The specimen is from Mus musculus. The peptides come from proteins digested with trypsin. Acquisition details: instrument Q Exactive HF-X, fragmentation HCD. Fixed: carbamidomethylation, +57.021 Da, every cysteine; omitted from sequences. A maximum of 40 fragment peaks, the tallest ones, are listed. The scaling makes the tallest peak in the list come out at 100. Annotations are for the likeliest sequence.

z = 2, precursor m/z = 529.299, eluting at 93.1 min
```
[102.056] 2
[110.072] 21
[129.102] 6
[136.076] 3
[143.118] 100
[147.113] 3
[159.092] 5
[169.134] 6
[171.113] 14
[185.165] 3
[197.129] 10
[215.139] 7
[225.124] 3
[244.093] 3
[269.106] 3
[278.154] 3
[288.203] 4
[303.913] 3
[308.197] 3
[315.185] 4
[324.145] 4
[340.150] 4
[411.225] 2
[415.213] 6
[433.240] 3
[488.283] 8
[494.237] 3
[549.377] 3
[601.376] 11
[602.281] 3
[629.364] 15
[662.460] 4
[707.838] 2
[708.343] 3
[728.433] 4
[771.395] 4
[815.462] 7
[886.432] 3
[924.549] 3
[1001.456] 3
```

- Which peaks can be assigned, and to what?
  288.20: y2 +LR; 488.28: y4 +AE; 601.38: y5 +L; 815.46: y7 +DV; 225.12: b2-H2O; 340.15: b3-H2O; 102.06: a1; 215.14: a2

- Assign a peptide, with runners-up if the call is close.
  ELDVLAELR
Confidence: high, 99%

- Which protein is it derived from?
  Golgb1 protein (Golgb1, B2RWW2), residues 756 to 764.